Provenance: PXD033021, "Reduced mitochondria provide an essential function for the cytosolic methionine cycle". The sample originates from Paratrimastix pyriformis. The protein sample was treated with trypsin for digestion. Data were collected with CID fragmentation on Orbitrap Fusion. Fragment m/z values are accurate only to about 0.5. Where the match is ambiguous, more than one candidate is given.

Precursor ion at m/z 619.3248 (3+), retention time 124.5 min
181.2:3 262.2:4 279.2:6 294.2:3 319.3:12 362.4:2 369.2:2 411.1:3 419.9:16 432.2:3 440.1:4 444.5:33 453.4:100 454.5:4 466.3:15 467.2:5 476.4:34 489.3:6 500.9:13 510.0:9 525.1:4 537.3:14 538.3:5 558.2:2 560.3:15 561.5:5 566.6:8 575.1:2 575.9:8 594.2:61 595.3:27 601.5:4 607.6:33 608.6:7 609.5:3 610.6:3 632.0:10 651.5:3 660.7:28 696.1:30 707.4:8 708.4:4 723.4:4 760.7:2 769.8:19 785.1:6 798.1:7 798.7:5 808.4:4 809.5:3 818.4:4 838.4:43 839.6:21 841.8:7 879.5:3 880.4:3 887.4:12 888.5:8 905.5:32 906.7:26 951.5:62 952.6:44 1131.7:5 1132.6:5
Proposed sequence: (tmt)-MAQYDLPTIGAFGSR, 0.99
Modified residues: a TMT 6/10/11-plex tag on the N-terminus
Chemical formula: C80[13C]4H131N20[15N]O24S
Theoretical neutral mass: 1854.9501 Da
Precursor error: +1.3 ppm
Explained intensity: 81%
Backbone bonds with an ion: 12 of 14
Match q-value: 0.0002
Organism: Paratrimastix pyriformis
Order not shown by the fragments: M1-A2, S14-R15
Assignments:
m/z 262.2: y2
m/z 319.3: y3
m/z 466.3: y4
m/z 537.3: y5
m/z 594.2: y6
m/z 707.4: y7
m/z 808.4: y8
m/z 905.5: y9
m/z 453.4: y9(2+)
m/z 510.0: y10(2+)
m/z 432.2: b2
m/z 560.3: b3
m/z 723.4: b4
m/z 838.4: b5
m/z 419.9: b5(2+)
m/z 951.5: b6
m/z 476.4: b6(2+)
m/z 632.0: b9(2+)
m/z 660.7: b10(2+)
m/z 696.1: b11(2+)
m/z 769.8: b12(2+)
m/z 798.1: b13(2+)
m/z 887.4: y9-H2O
m/z 444.5: y9-H2O(2+)
m/z 500.9: y10-H2O(2+)
m/z 1131.7: b8-H2O
m/z 467.2: y4 iso1
m/z 538.3: y5 iso1
m/z 561.5: b3 iso1
m/z 595.3: y6 iso1
m/z 708.4: y7 iso1
m/z 809.5: y8 iso1
m/z 839.6: b5 iso1
m/z 888.5: y9-H2O iso1
m/z 952.6: b6 iso1